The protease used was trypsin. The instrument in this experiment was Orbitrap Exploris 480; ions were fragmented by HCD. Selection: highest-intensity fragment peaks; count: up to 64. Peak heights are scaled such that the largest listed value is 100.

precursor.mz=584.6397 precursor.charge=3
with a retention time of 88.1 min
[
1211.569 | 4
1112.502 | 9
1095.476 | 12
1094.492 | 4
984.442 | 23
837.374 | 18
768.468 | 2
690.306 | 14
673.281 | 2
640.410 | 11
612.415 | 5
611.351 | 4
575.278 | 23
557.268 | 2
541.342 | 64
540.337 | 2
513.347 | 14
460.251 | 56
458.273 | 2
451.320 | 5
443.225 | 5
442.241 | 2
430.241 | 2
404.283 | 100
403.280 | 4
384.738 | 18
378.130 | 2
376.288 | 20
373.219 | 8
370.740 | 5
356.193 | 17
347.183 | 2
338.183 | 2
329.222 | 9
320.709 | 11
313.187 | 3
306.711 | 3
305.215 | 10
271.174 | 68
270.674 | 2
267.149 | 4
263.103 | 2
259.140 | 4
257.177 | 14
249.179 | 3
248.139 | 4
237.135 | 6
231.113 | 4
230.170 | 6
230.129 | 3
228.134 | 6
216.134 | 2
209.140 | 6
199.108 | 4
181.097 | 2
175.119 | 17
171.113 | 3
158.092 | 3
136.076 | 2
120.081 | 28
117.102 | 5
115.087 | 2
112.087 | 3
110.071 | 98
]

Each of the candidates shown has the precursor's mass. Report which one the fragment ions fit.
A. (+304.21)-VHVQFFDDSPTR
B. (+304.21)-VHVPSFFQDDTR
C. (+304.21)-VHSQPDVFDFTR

Choice A, (+304.21)-VHVQFFDDSPTR. In terms of matched b and y ions, the counts are 17 for A, 8 for B and 5 for C.

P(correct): 0.99
Peak annotations:
175.119 y1
373.219 y3
460.251 y4
575.278 y5
690.306 y6
837.374 y7
984.442 y8
1112.502 y9
1211.569 y10
404.283 b1
541.342 b2
271.174 b2^2
640.410 b3
320.709 b3^2
768.468 b4
384.738 b4^2
458.273 b5^2
158.092 y1-NH3
259.140 y2-NH3
356.193 y3-NH3
442.241 y4-H2O
443.225 y4-NH3
557.268 y5-H2O
673.281 y6-NH3
1094.492 y9-H2O
1095.476 y9-NH3
376.288 a1
513.347 a2
612.415 a3
171.113 PT-CO internal
181.097 PT-H2O internal
199.108 PT internal
209.140 HV-CO internal
228.134 VQ internal
237.135 HV internal
263.103 FD internal
378.130 FDD internal
110.071 Imm-H
112.087 Imm-R-NH3
120.081 Imm-F
305.215 whole tag